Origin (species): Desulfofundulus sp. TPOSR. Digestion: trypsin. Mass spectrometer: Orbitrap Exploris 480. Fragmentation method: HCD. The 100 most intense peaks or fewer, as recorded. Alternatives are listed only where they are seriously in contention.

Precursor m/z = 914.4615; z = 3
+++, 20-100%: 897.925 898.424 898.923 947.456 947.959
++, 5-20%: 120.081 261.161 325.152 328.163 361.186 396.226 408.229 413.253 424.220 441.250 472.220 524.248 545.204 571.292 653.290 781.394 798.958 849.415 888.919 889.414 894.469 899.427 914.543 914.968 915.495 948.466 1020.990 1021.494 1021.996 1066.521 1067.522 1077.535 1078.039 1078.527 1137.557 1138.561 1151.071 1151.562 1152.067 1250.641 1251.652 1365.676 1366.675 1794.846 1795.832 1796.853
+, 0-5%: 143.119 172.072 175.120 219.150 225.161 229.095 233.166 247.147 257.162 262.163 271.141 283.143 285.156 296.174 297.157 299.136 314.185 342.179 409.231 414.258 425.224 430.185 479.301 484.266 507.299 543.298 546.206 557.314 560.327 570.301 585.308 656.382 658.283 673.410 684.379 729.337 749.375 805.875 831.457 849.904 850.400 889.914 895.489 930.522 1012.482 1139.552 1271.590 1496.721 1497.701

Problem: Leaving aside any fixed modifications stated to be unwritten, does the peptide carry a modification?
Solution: No reportable modification.

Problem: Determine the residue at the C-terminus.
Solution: Arginine, R.

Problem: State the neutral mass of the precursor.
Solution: The neutral mass is 2740.363 Da, from (m/z − 1.00728) × 3.

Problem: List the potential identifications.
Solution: VGNGIFLFVPSNMDIAGDIKEYGER, probability 0.99

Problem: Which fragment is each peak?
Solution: imm. F at 120.081 | int(GN) at 172.072 | y1 at 175.120 | int(FV-CO) at 219.150 | int(GNG) at 229.095 | int(IF-CO) at 233.166 | int(FV) at 247.147 | int(IF) at 261.161 | int(IF) iso1 at 262.163 | b3 at 271.141 | int(NGI) at 285.156 | int(PSN) at 299.136 | b4 at 328.163 | int(GNGI) at 342.179 | y3 at 361.186 | int(FLF) at 408.229 | int(FLF) iso1 at 409.231 | a5 at 413.253 | a5 iso1 at 414.258 | b5-NH3 at 424.220 | b5-NH3 iso1 at 425.224 | b5 at 441.250 | int(FLFV) at 507.299 | y4 at 524.248 | int(PSNMD) at 545.204 | int(PSNMD) iso1 at 546.206 | b6-H2O at 570.301 | b6-NH3 at 571.292 | y5 at 653.290 | b7-NH3 at 684.379 | y6 at 781.394 | y14++ at 805.875 | b8-NH3 at 831.457 | y16-H2O++ at 888.919 | y16-H2O++ iso1 at 889.414 | y16-H2O++ iso2 at 889.914 | y7 at 894.469 | y16++ at 897.925 | y16++ iso1 at 898.424 | y16++ iso2 at 898.923 | y16++ iso3 at 899.427 | b9-NH3 at 930.522 | y17++ at 947.456 | y17++ iso1 at 947.959 | y17++ iso2 at 948.466 | y18-NH3++ at 1012.482 | y18++ at 1020.990 | y18++ iso1 at 1021.494 | y18++ iso2 at 1021.996 | y9 at 1066.521 | y9 iso1 at 1067.522 | y19++ at 1077.535 | y19++ iso1 at 1078.039 | y10 at 1137.557 | y10 iso1 at 1138.561 | y20++ at 1151.071 | y11 at 1250.641 | y11 iso1 at 1251.652 | y12 at 1365.676 | y12 iso1 at 1366.675 | y13 at 1496.721 | y16 at 1794.846

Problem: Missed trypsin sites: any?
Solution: 1, after K20.

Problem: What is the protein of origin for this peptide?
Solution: Cell division protein SepF (sepF, A0A1M6CFT1, Desulfofundulus thermosubterraneus), residues 111 to 135.